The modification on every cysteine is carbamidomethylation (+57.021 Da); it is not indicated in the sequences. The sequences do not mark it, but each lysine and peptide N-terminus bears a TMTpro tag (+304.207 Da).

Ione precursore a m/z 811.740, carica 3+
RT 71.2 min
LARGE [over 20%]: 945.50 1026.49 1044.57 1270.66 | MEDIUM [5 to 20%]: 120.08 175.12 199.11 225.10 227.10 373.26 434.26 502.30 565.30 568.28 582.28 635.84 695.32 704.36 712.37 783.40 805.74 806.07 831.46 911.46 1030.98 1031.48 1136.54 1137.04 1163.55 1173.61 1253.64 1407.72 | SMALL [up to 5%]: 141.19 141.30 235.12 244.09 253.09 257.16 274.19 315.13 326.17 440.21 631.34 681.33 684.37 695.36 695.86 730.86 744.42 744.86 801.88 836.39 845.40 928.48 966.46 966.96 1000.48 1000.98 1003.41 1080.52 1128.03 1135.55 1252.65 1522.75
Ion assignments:
175.12,y1+ +R
274.19,y2+ +V
373.26,y3+ +V
502.30,y4+ +E
631.34,y5+ +E
744.42,y6+ +L
831.46,y7+ +S
945.50,y8+ +N
1044.57,y9+ +V
1173.61,y10+ +E
1270.66,y11+ +P
635.84,y11++
1407.72,y12+ +H
704.36,y12++
1522.75,y13+ +D
1000.48,y17++
434.26,b1+ +E
565.30,b2+ +M
712.37,b3+ +F
783.40,b4+ +A
911.46,b5+ +Q
1026.49,b6+ +D
1163.55,b7+ +H
582.28,b7++
695.32,b9++ +PE
744.86,b10++ +V
801.88,b11++ +N
845.40,b12++ +S
966.46,b14++ +LE
1030.98,b15++ +E
1080.52,b16++ +V
257.16,y2-NH3+
928.48,y8-NH3+
1252.65,y11-H2O+
1253.64,y11-NH3+
695.36,y12-H2O++
836.39,b12-H2O++
684.37,a3+
1135.55,a7+
805.74,precursor-H2O+++
806.07,precursor-NH3+++
199.11,int. PE-CO
225.10,int. DH-CO
227.10,int. PE
235.12,int. HP
244.09,int. QD
253.09,int. DH
315.13,int. AQD
326.17,int. PEV
440.21,int. PEVN
120.08,F immonium
695.86,y12-H2O++ isotope
966.96,b14++ isotope
1000.98,y17++ isotope
1031.48,b15++ isotope
Rank 1: EMFAQDHPEVNSLEEVVR
Probability: 99%
Modifications: only the fixed ones; Protein match: NADP-dependent malic enzyme, mitochondrial (Me3, Q8BMF3); Protein positions: 387-404; Observed mass: 2432.198 Da; Residues whose order the peaks leave open: none

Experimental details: organism=Mus musculus. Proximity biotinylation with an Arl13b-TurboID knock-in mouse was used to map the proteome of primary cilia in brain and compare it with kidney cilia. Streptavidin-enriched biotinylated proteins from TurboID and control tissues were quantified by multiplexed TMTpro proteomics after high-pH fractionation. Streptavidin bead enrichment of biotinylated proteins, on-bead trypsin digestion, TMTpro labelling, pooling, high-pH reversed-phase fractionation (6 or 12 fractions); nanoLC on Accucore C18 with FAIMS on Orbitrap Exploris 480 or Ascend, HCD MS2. Recorded for this sample: extract: streptavidin-enriched biotinylated proteins; fraction: fraction 3. The peptides come from proteins digested with trypsin. The experiment used HCD for fragmentation.